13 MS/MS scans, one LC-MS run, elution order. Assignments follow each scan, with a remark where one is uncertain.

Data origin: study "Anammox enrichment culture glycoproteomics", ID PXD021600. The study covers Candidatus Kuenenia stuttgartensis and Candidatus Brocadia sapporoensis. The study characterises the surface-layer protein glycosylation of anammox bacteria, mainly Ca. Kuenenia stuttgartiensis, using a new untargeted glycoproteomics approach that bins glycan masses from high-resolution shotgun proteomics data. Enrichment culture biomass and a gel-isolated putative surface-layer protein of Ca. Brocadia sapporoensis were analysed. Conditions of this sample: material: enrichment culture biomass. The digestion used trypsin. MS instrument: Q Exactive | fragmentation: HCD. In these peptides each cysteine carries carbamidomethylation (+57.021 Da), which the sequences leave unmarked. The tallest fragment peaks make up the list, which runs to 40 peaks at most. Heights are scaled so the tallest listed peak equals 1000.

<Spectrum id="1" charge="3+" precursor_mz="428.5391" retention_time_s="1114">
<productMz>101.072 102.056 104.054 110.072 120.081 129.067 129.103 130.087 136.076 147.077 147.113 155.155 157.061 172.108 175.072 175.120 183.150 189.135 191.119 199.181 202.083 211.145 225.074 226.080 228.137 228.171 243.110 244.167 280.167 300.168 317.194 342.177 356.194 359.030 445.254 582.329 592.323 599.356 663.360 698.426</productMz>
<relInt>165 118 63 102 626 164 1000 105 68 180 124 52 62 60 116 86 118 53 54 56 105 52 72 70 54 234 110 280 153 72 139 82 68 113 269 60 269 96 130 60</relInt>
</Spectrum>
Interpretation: SSSNSGTAFQQR(me) (confidence 0.90)
Molecular formula: C51H82N18O21 | Explained intensity: 37% | Neutral mass: 1282.595 Da
Interpreted peaks: 120.081 immonium F, 445.254 y3, 592.323 y4, 147.077 a2, 101.072 immonium Q, 317.194 y2, 663.360 y5, 175.072 b2, 300.168 y2-NH3, 157.061 b2-H2O, 172.108 y1-NH3, 189.135 y1

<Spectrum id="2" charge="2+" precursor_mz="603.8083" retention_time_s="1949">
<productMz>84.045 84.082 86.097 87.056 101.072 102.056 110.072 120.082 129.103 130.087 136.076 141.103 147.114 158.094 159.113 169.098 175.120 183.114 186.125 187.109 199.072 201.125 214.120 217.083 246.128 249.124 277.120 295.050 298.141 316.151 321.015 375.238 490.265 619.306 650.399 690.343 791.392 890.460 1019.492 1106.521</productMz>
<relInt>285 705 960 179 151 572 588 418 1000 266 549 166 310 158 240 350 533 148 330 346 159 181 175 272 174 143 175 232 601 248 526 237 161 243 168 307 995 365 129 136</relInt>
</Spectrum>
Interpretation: VSEVTAEDVTR with an M+1 precursor (confidence 0.99)
Molecular formula: C49H84N14O21 | Explained intensity: 41% | Neutral mass: 1205.602 Da (M+1 peak)
Interpreted peaks: 791.392 y7, 298.141 b3-H2O, 102.056 immonium E, 175.120 y1, 890.460 y8, 169.098 b2-H2O, 187.109 b2, 690.343 y6, 84.045 immonium E-H2O, 316.151 b3, 619.306 y5, 159.113 a2, 375.238 y3, 490.265 y4, 158.094 y1-NH3

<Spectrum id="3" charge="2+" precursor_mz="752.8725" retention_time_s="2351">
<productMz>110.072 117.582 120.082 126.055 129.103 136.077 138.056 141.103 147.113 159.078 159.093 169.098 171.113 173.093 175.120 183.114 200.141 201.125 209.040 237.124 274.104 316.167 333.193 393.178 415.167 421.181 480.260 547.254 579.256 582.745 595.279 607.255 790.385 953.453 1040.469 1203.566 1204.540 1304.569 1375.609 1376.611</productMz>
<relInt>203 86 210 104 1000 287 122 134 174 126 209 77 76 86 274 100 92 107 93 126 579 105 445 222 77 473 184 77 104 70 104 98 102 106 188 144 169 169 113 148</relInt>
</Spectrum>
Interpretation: KATYSYNCIVER with an M+1 precursor (confidence 0.99)
Molecular formula: C65H102N18O21S | Explained intensity: 23% | From protein: Flavoredoxin (flr, A0A2C9CK93) | Neutral mass: 1503.730 Da (M+1 peak)
Interpreted peaks: 136.077 immonium Y, 175.120 y1, 1040.469 y8, 1304.569 y10, 1376.611 y11 isotope, 1203.566 y9, 1375.609 y11, 953.453 y7, 790.385 y6, 183.114 b2-NH3, 200.141 b2

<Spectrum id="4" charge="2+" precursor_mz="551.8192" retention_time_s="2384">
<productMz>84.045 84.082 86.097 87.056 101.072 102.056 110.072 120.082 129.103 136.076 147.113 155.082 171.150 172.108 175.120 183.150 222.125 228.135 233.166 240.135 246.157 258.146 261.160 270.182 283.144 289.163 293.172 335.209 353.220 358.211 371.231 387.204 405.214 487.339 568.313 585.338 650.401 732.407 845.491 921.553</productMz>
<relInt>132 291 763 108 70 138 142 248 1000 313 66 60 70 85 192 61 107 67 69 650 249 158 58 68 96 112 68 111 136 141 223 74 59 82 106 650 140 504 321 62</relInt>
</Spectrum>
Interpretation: EKIFPIE(me)GR (confidence 0.45); or EKIFPIEGR(me) (confidence 0.35); or none of these (confidence 0.20)
The doubt is over which residue is modified.
Neutral mass: 1101.624 Da
Interpreted peaks (top candidate): 86.097 immonium L/I, 585.338 y5, 240.135 b2-H2O, 732.407 y6, 845.491 y7, 84.082 immonium K-NH3, 120.082 immonium F, 371.231 b3, 175.120 y1, 258.146 b2, 358.211 IFP internal, 102.056 a1, 353.220 b3-H2O, 84.045 immonium E-H2O, 568.313 y5-NH3, 233.166 IF-CO internal, 293.172 y5^2, 261.160 IF internal

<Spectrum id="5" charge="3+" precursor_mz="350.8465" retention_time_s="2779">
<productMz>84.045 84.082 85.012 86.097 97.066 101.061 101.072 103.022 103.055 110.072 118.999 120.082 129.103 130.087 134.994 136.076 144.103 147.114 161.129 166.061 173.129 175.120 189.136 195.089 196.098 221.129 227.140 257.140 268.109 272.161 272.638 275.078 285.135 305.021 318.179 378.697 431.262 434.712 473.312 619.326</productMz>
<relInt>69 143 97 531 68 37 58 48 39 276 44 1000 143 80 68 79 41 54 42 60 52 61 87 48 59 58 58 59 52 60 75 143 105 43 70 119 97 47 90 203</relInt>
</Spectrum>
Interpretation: FFHGMLE(me)R (confidence 0.65); or FFHGMLER(me) (confidence 0.25)
The doubt is over which residue is modified.
Neutral mass: 1049.518 Da
Interpreted peaks (top candidate): 120.082 immonium F, 86.097 immonium L/I, 110.072 immonium H, 619.326 y5, 378.697 y6^2, 285.135 FH internal, 431.262 y3, 318.179 y2, 175.120 y1, 257.140 FH-CO internal, 195.089 HG internal

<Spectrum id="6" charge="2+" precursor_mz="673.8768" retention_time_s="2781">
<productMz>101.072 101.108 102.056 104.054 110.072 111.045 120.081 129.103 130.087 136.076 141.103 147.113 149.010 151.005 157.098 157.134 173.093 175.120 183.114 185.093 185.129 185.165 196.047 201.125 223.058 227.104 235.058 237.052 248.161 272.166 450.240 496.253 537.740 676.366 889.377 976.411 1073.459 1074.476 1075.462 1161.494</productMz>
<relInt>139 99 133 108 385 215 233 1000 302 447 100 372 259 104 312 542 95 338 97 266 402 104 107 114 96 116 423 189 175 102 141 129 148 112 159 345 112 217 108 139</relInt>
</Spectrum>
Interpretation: KPEDITLVMATK with an M+1 precursor (confidence 0.75); or none of these (confidence 0.25)
Neutral mass: 1345.739 Da (M+1 peak)
Interpreted peaks: 129.103 y1-H2O, 147.113 y1, 130.087 y1-NH3, 248.161 y2, 450.240 y4, 102.056 immonium E, 104.054 immonium M, 101.108 a1

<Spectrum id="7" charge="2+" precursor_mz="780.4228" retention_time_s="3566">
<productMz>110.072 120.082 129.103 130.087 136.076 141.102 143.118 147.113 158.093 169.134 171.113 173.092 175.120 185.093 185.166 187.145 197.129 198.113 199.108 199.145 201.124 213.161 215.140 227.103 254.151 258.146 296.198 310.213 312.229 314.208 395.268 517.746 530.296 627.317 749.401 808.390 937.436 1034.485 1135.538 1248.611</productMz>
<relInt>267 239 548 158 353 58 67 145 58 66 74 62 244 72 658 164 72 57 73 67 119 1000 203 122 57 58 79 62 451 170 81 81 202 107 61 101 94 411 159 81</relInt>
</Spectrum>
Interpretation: IVVITPEYS(fo)PSAQK (confidence 0.45); or LVVITPEYS(fo)PSAQK (confidence 0.45)
The sequence fits with Ile and with Leu.
Neutral mass: 1558.831 Da
Interpreted peaks (top candidate): 213.161 b2, 185.166 a2, 129.103 y1-H2O, 312.229 b3, 1034.485 y9, 136.076 immonium Y, 215.140 IT internal, 530.296 y5, 314.208 VIT internal, 187.145 IT-CO internal, 1135.538 y10, 130.087 y1-NH3, 147.113 y1, 227.103 PE internal, 627.317 y6-H2O, 808.390 y7, 937.436 y8, 1248.611 y11, 517.746 y9^2, 296.198 VIT-H2O internal, 171.113 TP-CO internal, 199.108 TP internal, 197.129 IT-H2O internal, 185.093 PS internal, 199.145 VV internal, 258.146 y2-NH3

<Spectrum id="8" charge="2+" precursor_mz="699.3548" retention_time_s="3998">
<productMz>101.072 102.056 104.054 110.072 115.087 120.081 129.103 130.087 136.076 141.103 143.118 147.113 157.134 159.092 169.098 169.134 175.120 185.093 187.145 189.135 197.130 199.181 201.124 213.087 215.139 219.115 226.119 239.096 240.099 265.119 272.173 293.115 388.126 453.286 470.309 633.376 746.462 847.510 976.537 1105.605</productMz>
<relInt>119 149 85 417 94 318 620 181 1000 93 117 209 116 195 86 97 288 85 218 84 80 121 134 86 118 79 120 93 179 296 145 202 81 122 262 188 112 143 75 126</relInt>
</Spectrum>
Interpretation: YEEETLYPALR(me) (confidence 0.80); or none of these (confidence 0.20)
Neutral mass: 1396.695 Da
Interpreted peaks: 136.076 immonium Y, 265.119 a2, 470.309 y4, 293.115 b2, 633.376 y5, 102.056 immonium E, 847.510 y7, 1105.605 y9, 453.286 y4-NH3, 746.462 y6, 189.135 y1, 976.537 y8

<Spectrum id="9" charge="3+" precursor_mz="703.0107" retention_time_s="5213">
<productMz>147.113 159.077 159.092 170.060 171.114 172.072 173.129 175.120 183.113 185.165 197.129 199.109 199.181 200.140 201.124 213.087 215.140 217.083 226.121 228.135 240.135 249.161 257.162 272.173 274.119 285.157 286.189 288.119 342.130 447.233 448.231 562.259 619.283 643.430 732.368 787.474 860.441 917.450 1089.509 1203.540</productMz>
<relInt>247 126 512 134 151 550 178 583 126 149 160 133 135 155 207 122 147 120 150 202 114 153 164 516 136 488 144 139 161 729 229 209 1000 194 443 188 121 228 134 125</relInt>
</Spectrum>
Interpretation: GNIYVWGLNGDGQLGDGTNR with an M+1 precursor (confidence 0.99)
Molecular formula: C90H136N28O31 | Explained intensity: 57% | Neutral mass: 2106.010 Da (M+1 peak)
Interpreted peaks: 619.283 y6, 447.233 y4, 175.120 y1, 172.072 b2, 159.092 immonium W, 285.157 b3, 732.368 y7, 917.450 y9, 562.259 y5, 228.135 NI internal, 257.162 a3, 200.140 NI-CO internal, 171.114 GL internal, 159.077 GT internal, 1203.540 y12

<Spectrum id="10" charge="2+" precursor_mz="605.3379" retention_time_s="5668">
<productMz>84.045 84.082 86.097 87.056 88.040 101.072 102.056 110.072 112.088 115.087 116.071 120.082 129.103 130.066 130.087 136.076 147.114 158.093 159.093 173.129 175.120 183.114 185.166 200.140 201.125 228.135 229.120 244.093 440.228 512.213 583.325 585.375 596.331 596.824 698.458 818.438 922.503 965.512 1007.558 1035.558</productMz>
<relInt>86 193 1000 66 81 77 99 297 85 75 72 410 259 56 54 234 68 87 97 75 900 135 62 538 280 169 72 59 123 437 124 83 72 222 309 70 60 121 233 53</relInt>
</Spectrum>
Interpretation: NLFDLPLTVR plus a sodium ion in place of a proton (+21.982 Da), site not determined (confidence 0.40); or none of these (confidence 0.60)
Neutral mass: 1208.661 Da
Interpreted peaks: 86.097 immonium L/I, 175.120 y1, 200.140 a2, 512.213 b4, 120.082 immonium F, 698.458 y6, 201.125 TV internal, 1007.558 a9, 596.824 prec-NH3^2, 228.135 b2, 183.114 TV-H2O internal, 965.512 y8-NH3, 158.093 y1-NH3, 112.088 immonium R-NH3, 585.375 y5, 173.129 TV-CO internal, 596.331 prec-H2O^2, 818.438 y7-NH3, 87.056 a1, 1035.558 b9

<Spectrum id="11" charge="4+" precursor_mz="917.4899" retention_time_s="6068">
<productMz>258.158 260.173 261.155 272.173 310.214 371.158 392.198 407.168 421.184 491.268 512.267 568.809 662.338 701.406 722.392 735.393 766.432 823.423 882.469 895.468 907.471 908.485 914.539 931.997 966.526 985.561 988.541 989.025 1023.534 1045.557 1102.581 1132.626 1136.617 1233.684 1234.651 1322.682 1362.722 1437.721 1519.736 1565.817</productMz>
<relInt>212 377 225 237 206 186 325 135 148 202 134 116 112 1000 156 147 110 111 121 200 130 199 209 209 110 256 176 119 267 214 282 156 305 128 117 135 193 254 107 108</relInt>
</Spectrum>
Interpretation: TRPPQSVEAGLWDKPTVLNNVETFANVPLVMNK with an M+2 precursor (confidence 0.98)
Molecular formula: C164H262N44O49S | Explained intensity: 73% | From protein: Putative proton-translocating NADH dehydrogenase I, 51 kDa subunit (NuoF) (NuoF, Q1PWG6) | Neutral mass: 3665.930 Da (M+2 peak)
Interpreted peaks: 701.406 y6, 392.198 y3, 1136.617 b11, 1102.581 b20^2, 1023.534 b10, 985.561 y9, 1437.721 b13, 261.155 y2, 1045.557 b19^2, 258.158 b2, 931.997 b17^2, 310.214 VPL internal, 491.268 y4, 895.468 b8, 1362.722 y12, 988.541 b18^2, 1132.626 y10, 722.392 y13-H2O^2, 735.393 b20^3, 1322.682 b12, 512.267 b10^2, 1233.684 y11, 882.469 b16^2, 568.809 b11^2, 823.423 b15-NH3^2, 766.432 b7, 1565.817 b14

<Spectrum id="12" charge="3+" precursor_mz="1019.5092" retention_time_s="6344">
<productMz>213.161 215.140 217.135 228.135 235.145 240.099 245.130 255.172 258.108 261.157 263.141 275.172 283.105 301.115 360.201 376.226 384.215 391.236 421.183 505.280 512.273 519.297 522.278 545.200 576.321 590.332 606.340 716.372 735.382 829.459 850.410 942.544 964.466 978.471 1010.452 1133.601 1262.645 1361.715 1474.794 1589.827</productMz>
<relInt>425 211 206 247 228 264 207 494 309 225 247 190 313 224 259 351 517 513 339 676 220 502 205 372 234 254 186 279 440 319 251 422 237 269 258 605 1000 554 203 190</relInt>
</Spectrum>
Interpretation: HQHPSETYGIN(deam)FITPEYTISHIVDTR (confidence 0.20); or HQHPSETYGINFITPEYTISHIVDTR with an M+1 precursor (confidence 0.15); or none of these (confidence 0.65)
Neutral mass: 3055.506 Da
Interpreted peaks (top candidate): 512.273 y9-H2O^2

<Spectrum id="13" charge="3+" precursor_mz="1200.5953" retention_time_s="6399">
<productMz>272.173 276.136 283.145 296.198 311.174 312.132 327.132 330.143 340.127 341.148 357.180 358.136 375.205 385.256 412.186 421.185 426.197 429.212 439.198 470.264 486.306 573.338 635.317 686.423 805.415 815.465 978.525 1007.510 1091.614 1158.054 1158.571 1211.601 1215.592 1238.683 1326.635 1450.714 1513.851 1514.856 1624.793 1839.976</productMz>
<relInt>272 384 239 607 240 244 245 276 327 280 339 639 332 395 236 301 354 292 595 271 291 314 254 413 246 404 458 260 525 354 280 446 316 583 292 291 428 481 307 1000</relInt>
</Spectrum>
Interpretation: GGDGAVELADAVIDACN(deam)EPNDFKFLYELSTPLR with an M+2 precursor (confidence 0.60); or GGDGAVELADAVIDACNEPNDFKFLYELSTPLR with an M+3 precursor (confidence 0.25)
A deamidated peptide is hard to tell from a heavier isotope of the unmodified one.
From protein: Formate--tetrahydrofolate ligase (ftsH, Q1PUK7) | Neutral mass: 3598.764 Da (M+2 peak)
Interpreted peaks (top candidate): 1839.976 y15, 358.136 b5, 439.198 b6-H2O, 1238.683 y10, 1091.614 y9, 1514.856 y12 isotope, 978.525 y8, 1513.851 y12, 686.423 y6, 815.465 y7, 385.256 y3, 1158.054 y19^2, 357.180 GAVE internal, 340.127 b5-H2O, 573.338 y5, 486.306 y4, 341.148 EPN internal, 330.143 a5, 327.132 PND internal